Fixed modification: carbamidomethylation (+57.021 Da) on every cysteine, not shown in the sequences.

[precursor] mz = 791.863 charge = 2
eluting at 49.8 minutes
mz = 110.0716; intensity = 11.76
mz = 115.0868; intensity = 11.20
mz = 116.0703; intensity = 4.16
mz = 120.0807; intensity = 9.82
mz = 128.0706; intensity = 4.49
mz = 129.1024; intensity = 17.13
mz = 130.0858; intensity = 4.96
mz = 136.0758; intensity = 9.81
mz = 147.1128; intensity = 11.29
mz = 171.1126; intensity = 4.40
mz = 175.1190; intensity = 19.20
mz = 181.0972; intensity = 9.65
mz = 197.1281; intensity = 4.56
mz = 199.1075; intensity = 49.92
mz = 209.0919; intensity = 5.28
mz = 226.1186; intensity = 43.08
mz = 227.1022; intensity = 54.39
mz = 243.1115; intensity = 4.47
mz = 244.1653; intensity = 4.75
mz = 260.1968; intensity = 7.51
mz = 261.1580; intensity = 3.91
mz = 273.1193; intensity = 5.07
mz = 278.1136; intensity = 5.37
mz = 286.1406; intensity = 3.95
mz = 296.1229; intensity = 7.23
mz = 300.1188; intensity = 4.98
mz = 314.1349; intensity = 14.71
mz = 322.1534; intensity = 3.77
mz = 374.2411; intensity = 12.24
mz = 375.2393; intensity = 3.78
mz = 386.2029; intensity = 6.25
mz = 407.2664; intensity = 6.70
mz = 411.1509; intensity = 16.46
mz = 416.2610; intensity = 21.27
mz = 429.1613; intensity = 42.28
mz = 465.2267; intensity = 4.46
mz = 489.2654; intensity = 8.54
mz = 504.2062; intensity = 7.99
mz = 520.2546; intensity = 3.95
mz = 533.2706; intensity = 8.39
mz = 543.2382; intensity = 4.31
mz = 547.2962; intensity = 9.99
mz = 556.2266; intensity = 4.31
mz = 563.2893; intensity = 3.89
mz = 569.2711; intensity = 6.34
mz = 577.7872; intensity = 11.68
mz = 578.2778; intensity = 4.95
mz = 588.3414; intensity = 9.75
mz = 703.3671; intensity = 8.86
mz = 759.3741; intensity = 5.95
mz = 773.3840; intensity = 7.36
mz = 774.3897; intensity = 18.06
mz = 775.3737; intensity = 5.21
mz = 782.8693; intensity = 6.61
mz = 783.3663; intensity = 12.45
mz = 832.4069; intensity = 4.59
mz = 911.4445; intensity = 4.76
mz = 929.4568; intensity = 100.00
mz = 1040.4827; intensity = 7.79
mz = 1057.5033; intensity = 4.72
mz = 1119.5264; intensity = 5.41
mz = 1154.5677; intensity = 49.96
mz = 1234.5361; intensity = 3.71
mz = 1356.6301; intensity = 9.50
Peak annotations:
- 147.1128: y1
- 260.1968: y2
- 374.2411: y4
- 489.2654: y5
- 588.3414: y6
- 703.3671: y7
- 832.4069: y8
- 929.4568: y9
- 465.2267: y9++
- 1057.5033: y10
- 1154.5677: y11
- 577.7872: y11++
- 1356.6301: y13
- 227.1022: b2
- 314.1349: b3
- 429.1613: b4
- 129.1024: y1-H2O
- 130.0858: y1-NH3
- 911.4445: y9-H2O
- 1040.4827: y10-NH3
- 520.2546: y10-H2O++
- 569.2711: y11-NH3++
- 209.0919: b2-H2O
- 296.1229: b3-H2O
- 411.1509: b4-H2O
- 128.0706: a1
- 199.1075: a2
- 286.1406: a3
- 782.8693: parent-H2O++
- 171.1126: internal-GL
- 226.1186: internal-PQ
- 300.1188: internal-SDP
- 556.2266: internal-PEDVD
- 783.3663: parent-H2O++ isotope
Leading candidate: [Delta:H(2)C(2)]-EASDPQPEDVDGGLK
Probability correct: 90%
Modifications: an acetaldehyde adduct on the N-terminus
Theoretical neutral mass: 1581.7158 Da
Cleavages seen: 12 of 14
Protein match: F-actin-capping protein subunit alpha-1 (Capza1, P47753)
Organism: Mus musculus

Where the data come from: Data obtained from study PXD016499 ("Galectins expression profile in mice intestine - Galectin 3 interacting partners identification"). The sample originates from Mus musculus. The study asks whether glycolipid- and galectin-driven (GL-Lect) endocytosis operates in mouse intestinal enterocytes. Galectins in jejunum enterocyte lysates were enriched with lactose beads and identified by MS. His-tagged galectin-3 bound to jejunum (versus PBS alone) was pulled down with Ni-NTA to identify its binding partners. The sample: strain: C57BL/6; material: jejunum enterocytes. Protease for the digest: trypsin. The method of fragmentation was HCD.